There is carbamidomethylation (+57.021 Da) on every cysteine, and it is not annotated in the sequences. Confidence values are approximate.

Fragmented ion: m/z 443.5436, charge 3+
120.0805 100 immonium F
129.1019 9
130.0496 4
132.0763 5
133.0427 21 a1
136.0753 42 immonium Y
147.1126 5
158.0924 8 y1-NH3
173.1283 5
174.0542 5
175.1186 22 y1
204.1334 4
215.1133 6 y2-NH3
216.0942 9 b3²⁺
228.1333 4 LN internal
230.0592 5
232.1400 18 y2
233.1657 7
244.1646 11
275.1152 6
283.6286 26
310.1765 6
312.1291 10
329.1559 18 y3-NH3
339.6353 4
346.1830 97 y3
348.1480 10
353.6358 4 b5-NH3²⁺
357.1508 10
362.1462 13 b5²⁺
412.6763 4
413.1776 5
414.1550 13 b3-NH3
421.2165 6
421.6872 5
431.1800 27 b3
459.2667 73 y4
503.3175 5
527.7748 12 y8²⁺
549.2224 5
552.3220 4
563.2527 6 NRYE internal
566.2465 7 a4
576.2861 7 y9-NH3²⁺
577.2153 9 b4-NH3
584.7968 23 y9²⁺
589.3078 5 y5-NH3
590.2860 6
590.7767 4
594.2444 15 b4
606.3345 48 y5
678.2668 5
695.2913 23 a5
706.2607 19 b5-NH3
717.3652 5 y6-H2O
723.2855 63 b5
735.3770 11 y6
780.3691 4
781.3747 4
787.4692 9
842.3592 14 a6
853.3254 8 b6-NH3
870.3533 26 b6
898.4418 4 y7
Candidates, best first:
#1 CNRYEFLNGR: 99%
Modified residues: only the fixed ones
Theoretical neutral mass: 1327.6092 Da
Precursor error: -0.1 ppm
Explained intensity: 80%
Bond coverage: 9 of 9
From protein: Plasminogen (PLG, P00747)
Residues: 729-738
Species: Homo sapiens

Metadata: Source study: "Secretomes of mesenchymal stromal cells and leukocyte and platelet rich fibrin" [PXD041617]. Organism(s): Homo sapiens. The study compares the secreted proteome of human bone marrow mesenchymal stromal cells with that of leukocyte- and platelet-rich fibrin, an established growth-factor therapy, in the context of wound healing and regeneration. Conditioned media from three donors per group were analysed by label-free quantitative proteomics, with an additional pooled sample per group. Experimental condition: material: L-PRF conditioned medium; extract: conditioned medium, 3 kDa ultrafiltration. Peptides were generated by digestion with trypsin. Recorded with HCD fragmentation (instrument: LTQ Orbitrap Elite).